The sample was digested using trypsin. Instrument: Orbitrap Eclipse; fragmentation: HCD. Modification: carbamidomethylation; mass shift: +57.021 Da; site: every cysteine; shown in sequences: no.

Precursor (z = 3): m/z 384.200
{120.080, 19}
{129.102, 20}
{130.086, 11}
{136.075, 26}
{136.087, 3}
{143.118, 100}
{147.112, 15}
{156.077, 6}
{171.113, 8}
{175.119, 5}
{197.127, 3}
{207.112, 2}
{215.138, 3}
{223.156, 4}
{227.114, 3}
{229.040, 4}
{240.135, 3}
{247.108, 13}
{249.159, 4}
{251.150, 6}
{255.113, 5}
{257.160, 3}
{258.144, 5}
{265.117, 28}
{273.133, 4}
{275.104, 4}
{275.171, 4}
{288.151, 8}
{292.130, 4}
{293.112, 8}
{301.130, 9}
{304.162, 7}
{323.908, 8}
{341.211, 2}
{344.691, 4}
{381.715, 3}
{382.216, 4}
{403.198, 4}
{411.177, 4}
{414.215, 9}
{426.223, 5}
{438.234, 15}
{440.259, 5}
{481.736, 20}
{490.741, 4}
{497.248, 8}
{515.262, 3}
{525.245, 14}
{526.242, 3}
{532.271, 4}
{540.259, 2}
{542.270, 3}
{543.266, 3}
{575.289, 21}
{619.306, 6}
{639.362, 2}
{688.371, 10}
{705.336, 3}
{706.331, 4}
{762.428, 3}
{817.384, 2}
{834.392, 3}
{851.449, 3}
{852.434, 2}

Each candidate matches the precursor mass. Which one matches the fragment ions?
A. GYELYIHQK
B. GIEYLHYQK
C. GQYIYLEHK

B: GIEYLHYQK. Match counts for b and y ions: 4 for A, 11 for B and 2 for C.

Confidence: almost certain
Assigned peaks: 129.102: y1-H2O | 130.086: y1-NH3 | 136.075: imm. Y | 143.118: a2 | 147.112: y1 | 171.113: b2 | 223.156: int. LH-CO | 251.150: int. LH | 257.160: y2-H2O | 258.144: y2-NH3 | 265.117: int. EY-CO | 273.133: int. HY-CO | 275.104: int. EY-H2O | 275.171: y2 | 288.151: y4²⁺ | 292.130: int. YQ | 293.112: int. EY | 301.130: int. HY | 344.691: y5²⁺ | 414.215: int. YLH | 426.223: y6²⁺ | 438.234: y3 | 481.736: y7-H2O²⁺ | 490.741: y7²⁺ | 542.270: int. LHYQ | 575.289: y4 | 688.371: y5 | 851.449: y6